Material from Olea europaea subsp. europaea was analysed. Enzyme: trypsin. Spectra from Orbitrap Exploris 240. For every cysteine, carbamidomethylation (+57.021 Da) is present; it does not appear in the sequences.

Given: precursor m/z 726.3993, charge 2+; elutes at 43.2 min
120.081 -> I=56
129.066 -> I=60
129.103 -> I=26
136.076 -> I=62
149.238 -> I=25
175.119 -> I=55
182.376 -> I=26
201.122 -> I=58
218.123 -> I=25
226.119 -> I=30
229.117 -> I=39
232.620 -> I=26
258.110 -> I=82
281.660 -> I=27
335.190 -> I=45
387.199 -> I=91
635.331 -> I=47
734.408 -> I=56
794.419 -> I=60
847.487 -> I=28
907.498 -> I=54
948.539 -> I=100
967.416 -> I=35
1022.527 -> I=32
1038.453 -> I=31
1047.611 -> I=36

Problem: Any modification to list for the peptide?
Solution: The answer is no.

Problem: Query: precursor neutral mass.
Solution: Applying (m/z − 1.00728) × 2 yields 1450.784 Da.

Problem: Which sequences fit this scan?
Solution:
* GAEFVTIVNSVTSK	90%

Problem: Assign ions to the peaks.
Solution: y9 948.539 | b3 258.110 | b2 129.066 | int VT 201.122 | immonium F 120.081 | y7 734.408 | y6 635.331 | y3 335.190 | y10 1047.611 | y8 847.487 | y1-H2O 129.103

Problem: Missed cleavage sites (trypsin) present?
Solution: Missed cleavages: none.

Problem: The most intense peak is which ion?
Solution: The ion observed at m/z 948.539 is y9. It represents the last 9 residues (TIVNSVTSK), charge 1+.